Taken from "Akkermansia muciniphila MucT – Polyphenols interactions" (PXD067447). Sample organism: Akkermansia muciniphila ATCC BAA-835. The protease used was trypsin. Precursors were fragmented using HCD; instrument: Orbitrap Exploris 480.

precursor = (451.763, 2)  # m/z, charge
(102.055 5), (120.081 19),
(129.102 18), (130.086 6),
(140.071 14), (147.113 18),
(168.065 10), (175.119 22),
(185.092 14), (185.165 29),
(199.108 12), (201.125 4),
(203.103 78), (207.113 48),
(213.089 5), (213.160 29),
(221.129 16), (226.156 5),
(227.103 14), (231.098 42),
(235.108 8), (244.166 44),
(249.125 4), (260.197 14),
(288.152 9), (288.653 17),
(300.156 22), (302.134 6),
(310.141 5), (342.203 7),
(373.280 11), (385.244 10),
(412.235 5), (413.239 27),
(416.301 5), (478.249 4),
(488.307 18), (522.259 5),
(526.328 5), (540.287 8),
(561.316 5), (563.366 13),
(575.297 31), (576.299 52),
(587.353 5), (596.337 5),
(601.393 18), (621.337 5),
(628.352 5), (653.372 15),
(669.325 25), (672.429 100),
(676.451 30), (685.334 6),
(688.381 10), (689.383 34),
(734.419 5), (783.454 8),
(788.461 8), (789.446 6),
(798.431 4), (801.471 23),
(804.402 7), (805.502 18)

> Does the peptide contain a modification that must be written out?
No modification to report.

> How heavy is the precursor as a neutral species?
901.511 Da. Working: subtract the proton mass 1.00728 from the m/z, then multiply by 2.

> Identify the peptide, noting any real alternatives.
TEALDLIK (very high)

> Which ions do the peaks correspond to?
y6 672.429, a2 203.103, b2 231.098, int ALDL 413.239, y7 801.471, int ALD 300.156, y1 147.113, y4 488.307, y1-H2O 129.102, y5 601.393, y2 260.197, y3 373.280, y7-H2O 783.454, int LDL 342.203, y1-NH3 130.086, b3 302.134, imm. E 102.055, b2-H2O 213.089